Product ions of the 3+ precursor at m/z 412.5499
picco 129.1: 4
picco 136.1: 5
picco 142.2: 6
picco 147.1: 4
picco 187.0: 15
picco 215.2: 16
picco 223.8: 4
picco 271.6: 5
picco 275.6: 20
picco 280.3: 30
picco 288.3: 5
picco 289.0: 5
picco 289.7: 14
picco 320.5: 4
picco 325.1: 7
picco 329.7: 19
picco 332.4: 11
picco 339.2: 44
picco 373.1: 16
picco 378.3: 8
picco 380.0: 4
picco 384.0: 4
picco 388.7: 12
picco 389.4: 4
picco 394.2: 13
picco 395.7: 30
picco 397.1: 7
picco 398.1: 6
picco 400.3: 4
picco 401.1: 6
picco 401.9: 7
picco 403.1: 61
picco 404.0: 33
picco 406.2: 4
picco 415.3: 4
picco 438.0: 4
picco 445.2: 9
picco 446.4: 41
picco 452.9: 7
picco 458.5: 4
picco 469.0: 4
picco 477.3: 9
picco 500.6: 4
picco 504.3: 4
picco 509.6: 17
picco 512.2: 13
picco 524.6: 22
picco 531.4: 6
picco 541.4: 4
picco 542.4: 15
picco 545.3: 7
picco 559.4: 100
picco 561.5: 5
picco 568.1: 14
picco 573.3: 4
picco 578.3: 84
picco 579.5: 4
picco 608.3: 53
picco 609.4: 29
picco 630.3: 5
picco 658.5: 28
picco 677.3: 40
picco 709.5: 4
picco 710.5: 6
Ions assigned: 147.1 [y1], 332.4 [y3], 446.4 [y4], 559.4 [y5], 280.3 [y5^2+], 658.5 [y6], 329.7 [y6^2+], 469.0 [y8^2+], 415.3 [b4], 578.3 [b5], 289.7 [b5^2+], 677.3 [b6], 339.2 [b6^2+], 395.7 [b7^2+], 452.9 [b8^2+], 542.4 [y5-NH3], 136.1 [imm. Y], 579.5 [b5 iso1]
Sequences that fit:
1. KGNDYVLNGQK: 0.99
Chemical formula: C53H86N16O18; Share of listed intensity explained: 49%; Backbone bonds with an ion: 7 of 10; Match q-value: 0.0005; Source protein: Medium-chain specific acyl-CoA dehydrogenase, mitochondrial (A0A8W8KTG8); Residues: 175-185; Species: Magallana gigas; Order not shown by the fragments: K1-N3, G9-Q10

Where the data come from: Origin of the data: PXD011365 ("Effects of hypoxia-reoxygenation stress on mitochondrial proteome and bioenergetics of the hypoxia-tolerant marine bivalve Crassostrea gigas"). The sample was obtained from Magallana gigas. Enzyme used for proteolysis: trypsin. Ions fragmented via CID. MS2 resolution: low (0.5 m/z tolerance).